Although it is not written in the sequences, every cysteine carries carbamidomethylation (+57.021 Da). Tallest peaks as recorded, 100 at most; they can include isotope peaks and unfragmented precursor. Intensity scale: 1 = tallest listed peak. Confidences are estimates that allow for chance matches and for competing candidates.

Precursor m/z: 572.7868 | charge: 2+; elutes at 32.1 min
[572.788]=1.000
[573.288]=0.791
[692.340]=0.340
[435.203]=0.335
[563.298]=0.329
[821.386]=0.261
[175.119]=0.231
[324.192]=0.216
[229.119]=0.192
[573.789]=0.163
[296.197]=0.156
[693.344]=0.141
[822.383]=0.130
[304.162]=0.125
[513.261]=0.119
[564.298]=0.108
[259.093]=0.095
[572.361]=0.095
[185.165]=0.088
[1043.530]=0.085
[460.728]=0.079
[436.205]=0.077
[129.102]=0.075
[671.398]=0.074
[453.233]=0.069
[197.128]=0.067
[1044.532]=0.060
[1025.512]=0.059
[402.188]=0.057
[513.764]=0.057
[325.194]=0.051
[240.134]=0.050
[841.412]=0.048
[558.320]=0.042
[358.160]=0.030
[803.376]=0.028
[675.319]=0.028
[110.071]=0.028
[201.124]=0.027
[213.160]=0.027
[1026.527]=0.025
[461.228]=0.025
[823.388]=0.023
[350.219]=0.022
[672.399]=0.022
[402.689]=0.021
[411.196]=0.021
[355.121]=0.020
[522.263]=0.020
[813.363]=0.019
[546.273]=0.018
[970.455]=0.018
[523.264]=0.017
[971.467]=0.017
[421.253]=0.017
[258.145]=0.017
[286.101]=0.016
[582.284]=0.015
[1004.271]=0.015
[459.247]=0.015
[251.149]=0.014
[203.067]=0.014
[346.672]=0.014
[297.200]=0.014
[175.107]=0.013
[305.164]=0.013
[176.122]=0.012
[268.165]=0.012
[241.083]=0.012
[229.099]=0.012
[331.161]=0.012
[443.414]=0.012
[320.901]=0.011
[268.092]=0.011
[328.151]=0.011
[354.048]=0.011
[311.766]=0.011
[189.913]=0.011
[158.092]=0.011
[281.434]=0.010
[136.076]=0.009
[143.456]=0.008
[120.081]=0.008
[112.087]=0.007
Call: [-17.0265]-QLVEEKMER (prob. 99%)
Modified residues: cyclisation to pyroglutamate on the N-terminus; Chemical formula: C48H81N13O17S; Calculated mass: 1143.5594 Da; Error: -0.3 ppm; Intensity explained: 83%; Bonds covered: 7 of 8; Protein match: Complexin-3 (CPLX3, Q8WVH0); Protein positions: 50-58; Species: Homo sapiens; Stretches of unproven order: Q1-L2
What each peak is: 175.119 y1, 304.162 y2, 435.203 y3, 563.298 y4, 692.340 y5, 346.672 y5++, 821.386 y6, 411.196 y6++, 460.728 y7++, 324.192 b3, 453.233 b4, 582.284 b5, 841.412 b7, 970.455 b8, 158.092 y1-NH3, 546.273 y4-NH3, 675.319 y5-NH3, 803.376 y6-H2O, 402.188 y6-H2O++, 197.128 a2, 296.197 a3, 572.788 prec++, 185.165 internal LV-CO, 201.124 internal VE-CO, 213.160 internal LV, 229.119 internal VE, 240.134 internal EK-H2O, 241.083 internal EE-H2O, 258.145 internal EK, 259.093 internal EE, 358.160 internal VEE, 112.087 imm R-NH3, 176.122 y1 isotope, 297.200 a3 isotope, 305.164 y2 isotope, 325.194 b3 isotope, 402.689 y6-H2O++ isotope, 436.205 y3 isotope, 461.228 y7++ isotope, 564.298 y4 isotope, 573.288 prec++ isotope, 573.789 prec++ 2nd isotope, 693.344 y5 isotope, 822.383 y6 isotope, 823.388 y6 2nd isotope

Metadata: Source species: Homo sapiens. Proteolysis was carried out with trypsin. Fragmentation | HCD.